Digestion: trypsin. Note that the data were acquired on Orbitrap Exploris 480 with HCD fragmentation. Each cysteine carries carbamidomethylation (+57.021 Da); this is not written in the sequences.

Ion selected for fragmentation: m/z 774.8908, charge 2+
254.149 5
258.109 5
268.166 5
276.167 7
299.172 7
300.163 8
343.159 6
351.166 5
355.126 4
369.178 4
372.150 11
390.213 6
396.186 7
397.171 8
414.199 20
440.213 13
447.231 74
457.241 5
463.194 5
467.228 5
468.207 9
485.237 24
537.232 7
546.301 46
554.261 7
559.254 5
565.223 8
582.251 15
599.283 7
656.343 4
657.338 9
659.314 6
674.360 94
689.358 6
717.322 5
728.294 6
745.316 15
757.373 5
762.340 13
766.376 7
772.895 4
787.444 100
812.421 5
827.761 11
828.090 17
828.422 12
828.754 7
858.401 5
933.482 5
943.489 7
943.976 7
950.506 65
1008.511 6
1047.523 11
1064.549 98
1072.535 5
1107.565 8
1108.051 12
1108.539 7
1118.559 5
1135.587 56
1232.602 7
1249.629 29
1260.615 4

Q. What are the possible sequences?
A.
#1 ADLNANYIQVGNTR 0.99

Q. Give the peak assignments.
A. y7 = 787.444 | y9 = 1064.549 | y6 = 674.360 | y4 = 447.231 | y8 = 950.506 | y10 = 1135.587 | y5 = 546.301 | y11 = 1249.629 | b5 = 485.237 | b4 = 414.199 | b7-NH3 = 745.316 | b6-NH3 = 582.251 | b7 = 762.340 | y9-NH3 = 1047.523 | b5-NH3 = 468.207 | y6-NH3 = 657.338 | b4-NH3 = 397.171 | b4-H2O = 396.186 | y11-NH3 = 1232.602 | b6 = 599.283 | parent-NH3++ = 766.376 | y2 = 276.167 | internal LNA = 299.172 | y3 = 390.213 | y10-NH3 = 1118.559 | internal NANY = 463.194 | y8-NH3 = 933.482 | b5-H2O = 467.228 | a5 = 457.241 | b8-NH3 = 858.401 | y6-H2O = 656.343